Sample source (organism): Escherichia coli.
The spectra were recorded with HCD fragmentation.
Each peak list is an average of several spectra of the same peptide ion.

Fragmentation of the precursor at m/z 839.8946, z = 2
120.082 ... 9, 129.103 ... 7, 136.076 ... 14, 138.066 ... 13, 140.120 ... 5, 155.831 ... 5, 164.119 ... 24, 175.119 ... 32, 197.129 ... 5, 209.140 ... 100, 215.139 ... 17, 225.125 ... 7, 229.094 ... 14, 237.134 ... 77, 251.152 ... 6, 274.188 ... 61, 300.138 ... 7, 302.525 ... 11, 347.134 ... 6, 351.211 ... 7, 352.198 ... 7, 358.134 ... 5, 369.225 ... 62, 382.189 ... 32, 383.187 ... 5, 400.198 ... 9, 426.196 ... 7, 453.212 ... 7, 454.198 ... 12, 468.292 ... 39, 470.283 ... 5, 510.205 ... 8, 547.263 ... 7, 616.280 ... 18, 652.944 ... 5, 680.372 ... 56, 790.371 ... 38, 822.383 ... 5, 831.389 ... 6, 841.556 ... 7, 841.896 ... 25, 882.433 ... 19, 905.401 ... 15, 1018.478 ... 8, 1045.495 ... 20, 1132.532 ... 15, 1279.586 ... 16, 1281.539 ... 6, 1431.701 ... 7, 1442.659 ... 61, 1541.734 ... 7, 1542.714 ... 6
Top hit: HVYFNLDGEQSDVR
Confidence in the match: confident, 99%
Modifications: none | Elemental formula: C73H107N21O25 | Theoretical neutral mass: 1677.7747 Da | Bonds covered: 9 of 13 | Protein match: Aldose 1-epimerase (galM, P0A9C3) | Position in protein: 175-188 | Protein's organism: Escherichia coli
Fragment ions: 175.119 y1+ +R; 274.188 y2+ +V; 790.371 y7+; 905.401 y8+ +D; 1018.478 y9+ +L; 1132.532 y10+ +N; 1279.586 y11+ +F; 1442.659 y12+ +Y; 1541.734 y13+ +V; 237.134 b2+ +HV; 400.198 b3+ +Y; 547.263 b4+ +F; 382.189 b3-H2O+; 209.140 a2+; 831.389 parent-NH3++; 120.082 immonium F; 136.076 immonium Y; 383.187 b3-H2O+ M+1; 1542.714 y13+ M+1